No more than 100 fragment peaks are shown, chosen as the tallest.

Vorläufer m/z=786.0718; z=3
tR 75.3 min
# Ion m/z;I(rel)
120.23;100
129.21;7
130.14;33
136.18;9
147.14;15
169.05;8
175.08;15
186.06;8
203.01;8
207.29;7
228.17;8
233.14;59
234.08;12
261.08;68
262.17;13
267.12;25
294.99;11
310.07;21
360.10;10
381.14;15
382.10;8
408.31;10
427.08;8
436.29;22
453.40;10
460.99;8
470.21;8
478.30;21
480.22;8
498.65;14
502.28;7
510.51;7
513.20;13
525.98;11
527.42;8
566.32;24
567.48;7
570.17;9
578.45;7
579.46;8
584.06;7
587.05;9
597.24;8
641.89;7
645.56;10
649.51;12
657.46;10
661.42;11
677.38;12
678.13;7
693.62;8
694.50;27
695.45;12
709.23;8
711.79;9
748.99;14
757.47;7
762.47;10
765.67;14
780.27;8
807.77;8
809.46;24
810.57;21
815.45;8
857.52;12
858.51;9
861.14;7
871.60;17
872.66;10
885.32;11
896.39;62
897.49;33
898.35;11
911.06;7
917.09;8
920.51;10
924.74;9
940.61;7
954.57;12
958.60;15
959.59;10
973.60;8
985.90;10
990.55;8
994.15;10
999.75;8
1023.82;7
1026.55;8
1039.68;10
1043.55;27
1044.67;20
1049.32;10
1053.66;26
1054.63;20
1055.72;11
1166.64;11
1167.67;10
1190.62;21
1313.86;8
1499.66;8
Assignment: LFVASTHTPVLFFSDQGQAYK
Estimated confidence: very high, 99%
PTMs: none; Theoretical neutral mass: 2355.1899 Da; Precursor error: +1.5 ppm; Share of listed intensity explained: 55%; Cleavages seen: 15 of 20; Residues whose order the peaks leave open: L1-F2, A4-T8
Marked peaks: imm(F) = 120.23 | y1-H2O = 129.21 | y1-NH3 = 130.14 | imm(Y) = 136.18 | y1 = 147.14 | a2 = 233.14 | b2 = 261.08 | y2 = 310.07 | b3 = 360.10 | y3 = 381.14 | b10++ = 527.42 | y5 = 566.32 | y5 isotope = 567.48 | b11++ = 584.06 | b12++ = 657.46 | y6-NH3 = 677.38 | y6 = 694.50 | y6 isotope = 695.45 | b14-H2O++ = 765.67 | prec-H2O+++ = 780.27 | y7 = 809.46 | b8 = 857.52 | b8 isotope = 858.51 | y8 = 896.39 | y8 isotope = 897.49 | y16-H2O++ = 911.06 | b17++ = 924.74 | b9 = 954.57 | y9-NH3 = 1026.55 | y9 = 1043.55 | y9 isotope = 1044.67 | b10 = 1053.66 | b10 isotope = 1054.63 | b11 = 1166.64 | b11 isotope = 1167.67 | y10 = 1190.62 | b12 = 1313.86 | y13 = 1499.66

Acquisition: The origin of the sample is Methylorubrum extorquens PA1. Sample details: strain: PA1; material: bacterial cells. The sample was digested using trypsin. Instrument = Orbitrap Fusion; fragmentation = HCD. Fragment masses are of low resolution, good to about 0.5 m/z.